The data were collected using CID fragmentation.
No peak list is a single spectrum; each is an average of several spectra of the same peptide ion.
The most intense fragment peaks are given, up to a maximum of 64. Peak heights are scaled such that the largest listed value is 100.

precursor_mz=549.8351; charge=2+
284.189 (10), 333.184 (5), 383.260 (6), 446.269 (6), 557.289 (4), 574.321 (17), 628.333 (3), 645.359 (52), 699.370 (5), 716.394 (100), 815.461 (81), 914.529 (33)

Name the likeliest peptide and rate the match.
ALVVAAQLSAR
Confidence in the match: near certain

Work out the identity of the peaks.
b3 284.189, y3 333.184, b4 383.260, y4 446.269, y5 574.321, y6-NH3 628.333, y6 645.359, y7-NH3 699.370, y7 716.394, y8 815.461, y9 914.529

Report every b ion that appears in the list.
b3 and b4.

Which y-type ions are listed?
y3, y4, y5, y6, y7, y8 and y9.

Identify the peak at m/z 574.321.
Assignment for m/z 574.321: y5, i.e. the last 5 residues (QLSAR), charge 1+.

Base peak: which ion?
That's y7 at m/z 716.394, in other words the last 7 residues (AAQLSAR), charge 1+.